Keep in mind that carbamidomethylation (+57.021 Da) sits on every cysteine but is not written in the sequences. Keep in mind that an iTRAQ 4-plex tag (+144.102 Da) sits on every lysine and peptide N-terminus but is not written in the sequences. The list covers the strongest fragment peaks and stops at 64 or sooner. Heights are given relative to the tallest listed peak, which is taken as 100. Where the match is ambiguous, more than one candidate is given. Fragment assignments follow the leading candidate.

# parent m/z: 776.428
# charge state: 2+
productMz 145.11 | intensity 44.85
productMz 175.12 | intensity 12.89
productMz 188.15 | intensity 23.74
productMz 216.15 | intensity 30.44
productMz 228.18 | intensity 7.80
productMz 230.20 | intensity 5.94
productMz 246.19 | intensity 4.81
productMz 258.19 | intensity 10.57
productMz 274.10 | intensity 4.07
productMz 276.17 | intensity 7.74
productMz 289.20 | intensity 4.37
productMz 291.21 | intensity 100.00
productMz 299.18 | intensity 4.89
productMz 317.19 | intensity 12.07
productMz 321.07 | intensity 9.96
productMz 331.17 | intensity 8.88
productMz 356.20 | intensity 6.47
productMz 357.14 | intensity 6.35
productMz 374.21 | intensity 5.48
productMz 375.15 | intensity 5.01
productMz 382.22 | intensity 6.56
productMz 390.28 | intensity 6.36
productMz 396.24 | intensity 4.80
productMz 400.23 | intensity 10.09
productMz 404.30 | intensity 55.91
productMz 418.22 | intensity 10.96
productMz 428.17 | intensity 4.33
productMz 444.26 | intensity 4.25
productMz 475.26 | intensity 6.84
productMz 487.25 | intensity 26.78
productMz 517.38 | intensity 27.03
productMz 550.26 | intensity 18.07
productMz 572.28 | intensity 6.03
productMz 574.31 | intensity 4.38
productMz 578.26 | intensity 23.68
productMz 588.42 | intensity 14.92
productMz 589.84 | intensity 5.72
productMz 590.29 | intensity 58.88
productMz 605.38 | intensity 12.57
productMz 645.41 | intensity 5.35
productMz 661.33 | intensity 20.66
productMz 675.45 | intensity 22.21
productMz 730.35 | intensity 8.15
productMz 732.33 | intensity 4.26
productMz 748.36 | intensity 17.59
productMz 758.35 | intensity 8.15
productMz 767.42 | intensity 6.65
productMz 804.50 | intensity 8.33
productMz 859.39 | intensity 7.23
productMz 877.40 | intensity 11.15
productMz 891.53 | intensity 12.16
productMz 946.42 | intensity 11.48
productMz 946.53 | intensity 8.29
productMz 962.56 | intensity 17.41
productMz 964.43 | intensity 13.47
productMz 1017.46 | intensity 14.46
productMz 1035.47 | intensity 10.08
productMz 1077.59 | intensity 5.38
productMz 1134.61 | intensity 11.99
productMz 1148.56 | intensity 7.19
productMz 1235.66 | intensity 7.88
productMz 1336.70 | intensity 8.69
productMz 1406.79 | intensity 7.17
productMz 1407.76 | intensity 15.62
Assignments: whole tag at 145.11, a1 at 188.15, b1 at 216.15, internal TGD at 274.10, a2 at 289.20, y1 at 291.21, b2-H2O at 299.18, b2 at 317.19, internal TTGD at 375.15, b3-H2O at 400.23, y2 at 404.30, b4 at 475.26, y3 at 517.38, b5-H2O at 572.28, y4 at 588.42, b5 at 590.29, b6 at 661.33, y5 at 675.45, b7-H2O at 730.35, b7 at 748.36, prec-H2O^2 at 767.42, y6 at 804.50, b8-H2O at 859.39, b8 at 877.40, y7 at 891.53, b9-H2O at 946.42, y8 at 962.56, b9 at 964.43, b10-H2O at 1017.46, b10 at 1035.47, y9 at 1077.59, y10 at 1134.61, b11 at 1148.56, y11 at 1235.66, y12 at 1336.70
Assignment: ATTGDASESALLK (99%)
Modifications: only the fixed ones
Chemical formula: C60[13C]6H114N16[15N]2O24
Monoisotopic mass: 1550.8395 Da
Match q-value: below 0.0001
Protein match: Sodium/potassium-transporting ATPase subunit alpha-4 (Atp1a4, Q9WV27)
Residues: 457-469

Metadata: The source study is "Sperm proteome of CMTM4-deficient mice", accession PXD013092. Material from Mus musculus was analysed. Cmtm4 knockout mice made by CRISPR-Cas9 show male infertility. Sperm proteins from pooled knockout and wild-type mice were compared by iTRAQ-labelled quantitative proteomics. The sample: material: sperm; itraq mix: Cmtm4 knockout and wild type. Protease for the digest: trypsin. The peptides were measured on Q Exactive.